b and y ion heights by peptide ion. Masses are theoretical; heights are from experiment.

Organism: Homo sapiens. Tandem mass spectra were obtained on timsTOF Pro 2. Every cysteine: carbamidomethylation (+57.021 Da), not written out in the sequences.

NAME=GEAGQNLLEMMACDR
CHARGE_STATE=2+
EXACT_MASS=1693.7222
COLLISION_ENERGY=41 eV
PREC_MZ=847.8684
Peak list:
258.108; 0.711 [b3],
290.146; 1.000 [y2],
450.177; 0.294 [y3],
521.214; 0.941 [y4],
557.231; 0.578 [b6],
652.254; 0.839 [y5],
670.315; 0.519 [b7],
783.295; 0.925 [y6],
783.400; 0.064 [b8],
912.337; 0.973 [y7],
912.442; 0.476 [b9],
1025.421; 0.962 [y8],
1043.483; 0.273 [b10],
1138.505; 0.219 [y9],
1252.548; 0.476 [y10],
1380.607; 0.401 [y11]
END

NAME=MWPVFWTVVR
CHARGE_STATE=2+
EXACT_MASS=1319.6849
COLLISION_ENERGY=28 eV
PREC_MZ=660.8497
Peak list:
274.187; 0.432 [y2],
318.127; 0.421 [b2],
415.180; 0.424 [b3],
474.303; 0.225 [y4],
514.248; 0.410 [b4],
660.383; 0.611 [y5],
661.317; 0.196 [b5],
807.451; 0.804 [y6],
906.520; 0.070 [y7],
1003.572; 1.000 [y8],
1189.652; 0.172 [y9]
END

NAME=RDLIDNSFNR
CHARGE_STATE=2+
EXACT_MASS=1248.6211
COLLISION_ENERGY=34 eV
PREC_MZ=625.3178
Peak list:
498.303; 0.225 [b4],
523.262; 0.440 [y4],
613.330; 0.435 [b5],
637.305; 0.665 [y5],
727.373; 0.055 [b6],
752.332; 0.490 [y6],
814.405; 0.055 [b7],
865.416; 0.260 [y7],
961.474; 0.575 [b8],
978.500; 1.000 [y8],
1093.527; 0.315 [y9]
END

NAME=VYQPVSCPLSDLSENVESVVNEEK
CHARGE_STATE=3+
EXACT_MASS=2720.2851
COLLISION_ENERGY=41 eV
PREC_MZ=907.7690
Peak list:
391.198; 0.921 [b3],
405.198; 0.284 [y3],
488.250; 0.579 [b4],
519.241; 1.000 [y4],
587.319; 0.466 [b5],
618.309; 0.520 [y5],
638.307; 0.838 [y11^2+],
674.351; 0.892 [b6],
717.378; 0.225 [y6],
804.410; 0.598 [y7],
834.381; 0.328 [b7],
839.394; 0.240 [y15^2+],
933.452; 0.662 [y8],
944.463; 0.691 [y17^2+],
1024.478; 0.338 [y18^2+],
1032.521; 0.476 [y9],
1044.518; 0.353 [b9],
1067.994; 0.598 [y19^2+],
1131.550; 0.245 [b10],
1146.564; 0.495 [y10],
1166.055; 0.392 [y21^2+],
1230.084; 0.221 [y22^2+],
1246.577; 0.490 [b11],
1275.606; 0.417 [y11],
1359.661; 0.539 [b12],
1362.638; 0.274 [y12],
1446.693; 0.270 [b13],
1475.722; 0.289 [y13]
END

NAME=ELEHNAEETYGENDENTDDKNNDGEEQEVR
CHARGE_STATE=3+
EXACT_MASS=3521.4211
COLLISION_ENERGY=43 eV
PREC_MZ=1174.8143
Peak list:
531.289; 0.954 [y4],
660.331; 0.388 [y5],
846.395; 0.527 [y7],
1075.465; 0.403 [y9],
1286.021; 1.000 [y22^2+],
1507.604; 0.442 [y26^2+],
1625.128; 0.589 [b28^2+]
END

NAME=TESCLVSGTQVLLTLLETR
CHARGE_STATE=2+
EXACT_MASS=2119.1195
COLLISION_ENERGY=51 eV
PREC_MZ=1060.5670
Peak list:
231.098; 0.502 [b2],
405.209; 0.270 [y3],
478.160; 0.351 [b4],
518.293; 0.336 [y4],
591.244; 0.321 [b5],
631.377; 0.259 [y5],
690.313; 0.286 [b6],
732.425; 1.000 [y6],
845.509; 0.328 [y7],
935.414; 0.363 [b9],
958.593; 0.390 [y8],
1057.662; 0.270 [y9],
1185.720; 0.425 [y10],
1343.789; 0.251 [y12],
1430.821; 0.178 [y13]
END

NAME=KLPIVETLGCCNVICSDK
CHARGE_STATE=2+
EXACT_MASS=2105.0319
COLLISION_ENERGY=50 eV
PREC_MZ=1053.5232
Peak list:
349.172; 0.730 [y3],
509.202; 1.000 [y4],
622.286; 0.833 [y5],
894.566; 0.477 [b8],
1426.612; 0.431 [y12],
1555.655; 0.276 [y13]
END

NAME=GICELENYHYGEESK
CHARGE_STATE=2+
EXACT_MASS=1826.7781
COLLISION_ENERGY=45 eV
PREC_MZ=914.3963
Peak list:
363.187; 0.396 [y3],
492.230; 0.690 [y4],
549.251; 0.072 [y5],
712.315; 0.669 [y6],
1012.437; 0.417 [y8],
1126.480; 0.166 [y9],
1255.523; 0.439 [y10],
1279.541; 1.000 [b10],
1465.605; 0.158 [b12],
1681.680; 0.619 [b14]
END